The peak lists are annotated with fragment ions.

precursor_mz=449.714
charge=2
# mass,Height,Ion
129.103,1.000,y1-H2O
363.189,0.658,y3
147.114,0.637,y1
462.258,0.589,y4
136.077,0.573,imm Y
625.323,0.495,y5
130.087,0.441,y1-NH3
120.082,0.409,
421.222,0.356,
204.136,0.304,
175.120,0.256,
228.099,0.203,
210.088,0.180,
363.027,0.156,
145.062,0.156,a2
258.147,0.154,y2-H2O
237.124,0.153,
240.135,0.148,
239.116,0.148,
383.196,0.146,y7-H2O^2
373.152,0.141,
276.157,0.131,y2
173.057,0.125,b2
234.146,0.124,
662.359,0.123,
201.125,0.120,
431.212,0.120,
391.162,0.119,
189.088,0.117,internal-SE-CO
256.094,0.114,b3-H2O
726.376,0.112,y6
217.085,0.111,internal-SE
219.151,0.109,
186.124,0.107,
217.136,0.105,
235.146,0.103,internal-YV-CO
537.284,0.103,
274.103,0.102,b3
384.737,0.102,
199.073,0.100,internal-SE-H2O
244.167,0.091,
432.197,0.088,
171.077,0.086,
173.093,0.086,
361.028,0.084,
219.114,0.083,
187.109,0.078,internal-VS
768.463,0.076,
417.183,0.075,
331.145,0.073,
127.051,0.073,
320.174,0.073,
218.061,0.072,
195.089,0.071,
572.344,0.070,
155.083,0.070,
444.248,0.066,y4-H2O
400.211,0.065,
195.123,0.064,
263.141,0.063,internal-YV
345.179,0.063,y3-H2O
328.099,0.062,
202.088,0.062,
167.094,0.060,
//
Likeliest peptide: DGTYVSEK
Certainty: 0.99
Modifications: none | Molecular formula: C38H59N9O16 | Calculated mass: 897.4080 Da | Matched intensity: 55% | Cleavages seen: 6 of 7 | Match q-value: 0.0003 | Neutral mass: 897.413 Da | Order not shown by the fragments: D1-G2

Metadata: Sample from Arabidopsis thaliana. Sample details: strain: Col-0; genotype: wild type; material: seedlings (cotyledons); treatment: lincomycin; time: 6 days after sowing; extract: soluble protein fraction. The peptides result from digestion with trypsin. Spectra from Q Exactive.